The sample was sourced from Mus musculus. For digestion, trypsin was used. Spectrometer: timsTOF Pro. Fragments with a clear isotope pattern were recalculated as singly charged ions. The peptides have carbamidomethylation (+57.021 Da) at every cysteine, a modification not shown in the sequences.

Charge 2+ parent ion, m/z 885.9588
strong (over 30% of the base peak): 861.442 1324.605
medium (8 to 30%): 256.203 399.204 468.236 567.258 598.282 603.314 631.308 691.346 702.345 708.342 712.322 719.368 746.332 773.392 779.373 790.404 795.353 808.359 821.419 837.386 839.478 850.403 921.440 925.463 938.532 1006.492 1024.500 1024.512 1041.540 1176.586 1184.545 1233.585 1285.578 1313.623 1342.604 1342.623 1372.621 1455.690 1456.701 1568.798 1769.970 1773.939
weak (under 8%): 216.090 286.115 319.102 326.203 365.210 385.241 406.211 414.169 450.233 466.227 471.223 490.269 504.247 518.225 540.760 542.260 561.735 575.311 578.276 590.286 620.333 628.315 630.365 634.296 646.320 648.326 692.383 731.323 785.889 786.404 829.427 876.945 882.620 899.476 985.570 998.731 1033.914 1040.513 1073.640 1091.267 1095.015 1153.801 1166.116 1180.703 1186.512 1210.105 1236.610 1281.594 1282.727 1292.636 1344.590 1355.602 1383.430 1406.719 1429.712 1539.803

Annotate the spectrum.
648.326 b6
719.368 b7 +A
790.404 b8 +A
861.442 b9 +A
1024.512 b10 +Y
1184.545 b11 +C
1285.578 b12 +T
1342.604 b13 +G
1455.690 b14 +L
468.236 b5-NH3
631.308 b6-NH3
702.345 b7-NH3
1006.492 b10-H2O
1324.605 b13-H2O
620.333 a6
876.945 precursor-H2O++
385.241 int. TGLL

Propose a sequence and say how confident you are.
VGLTNYAAAYCTGLLLA
Assignment confidence: 99%
Lower-ranked matches: none

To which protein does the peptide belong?
Large ribosomal subunit protein uL18 (Rpl5, P47962), residues 90 to 106.